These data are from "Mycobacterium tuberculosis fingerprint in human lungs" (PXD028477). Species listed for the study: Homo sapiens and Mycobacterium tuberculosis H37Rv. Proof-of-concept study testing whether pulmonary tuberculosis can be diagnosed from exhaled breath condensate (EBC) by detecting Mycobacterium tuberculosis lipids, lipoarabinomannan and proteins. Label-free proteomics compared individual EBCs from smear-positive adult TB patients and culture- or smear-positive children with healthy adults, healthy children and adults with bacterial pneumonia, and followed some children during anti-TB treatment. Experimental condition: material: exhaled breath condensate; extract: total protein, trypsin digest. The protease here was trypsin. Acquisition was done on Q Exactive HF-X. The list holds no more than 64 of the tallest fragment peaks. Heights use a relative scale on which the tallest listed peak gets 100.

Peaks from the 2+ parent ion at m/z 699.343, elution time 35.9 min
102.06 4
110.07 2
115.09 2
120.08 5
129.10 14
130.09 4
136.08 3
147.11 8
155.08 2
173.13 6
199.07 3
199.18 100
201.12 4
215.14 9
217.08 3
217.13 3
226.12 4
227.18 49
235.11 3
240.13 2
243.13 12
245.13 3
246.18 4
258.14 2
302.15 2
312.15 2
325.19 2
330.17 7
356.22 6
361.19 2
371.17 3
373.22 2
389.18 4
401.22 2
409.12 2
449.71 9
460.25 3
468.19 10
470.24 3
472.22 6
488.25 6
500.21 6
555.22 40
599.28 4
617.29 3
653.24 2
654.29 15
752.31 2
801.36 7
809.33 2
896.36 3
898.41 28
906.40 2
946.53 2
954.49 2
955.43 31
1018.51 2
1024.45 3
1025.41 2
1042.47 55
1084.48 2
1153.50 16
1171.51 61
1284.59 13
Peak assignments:
- y1+, 147.11
- y2+, 246.18
- y3+, 468.19
- y4+, 555.22
- y5+, 654.29
- y6+, 801.36
- y7+, 898.41
- y7++, 449.71
- y8+, 955.43
- y9+, 1042.47
- y10+, 1171.51
- y11+, 1284.59
- b2+, 227.18
- b3+, 356.22
- y1-H2O+, 129.10
- y1-NH3+, 130.09
- y9-H2O+, 1024.45
- y10-H2O+, 1153.50
- a2+, 199.18
- int(GP), 155.08
- int(ES-H2O), 199.07
- int(LE-CO), 215.14
- int(ES), 217.08
- int(PF-CO), 217.13
- int(LE), 243.13
- int(PF), 245.13
- int(GPF), 302.15
- int(LES-H2O), 312.15
- int(LES), 330.17
- int(SGPF), 389.18
- int(GPFV), 401.22
- int(VSC(cys)), 409.12
- int(PFVSC(cys)), 653.24
- int(PFVSC(cys)V), 752.31
- immonium E, 102.06
- immonium F, 120.08
Candidates:
1) ILESGPFVSC(cys)VK (prob. 90%)
Modified residues: cysteinylation on C10
Formula: C61H100N14O19S2
Monoisotopic mass: 1396.6731 Da
Share of listed intensity explained: 86%
Bonds covered: 11 of 11
Protein's organism: Bos taurus
Observed mass: 1396.671 Da
Residues the ladder does not order: none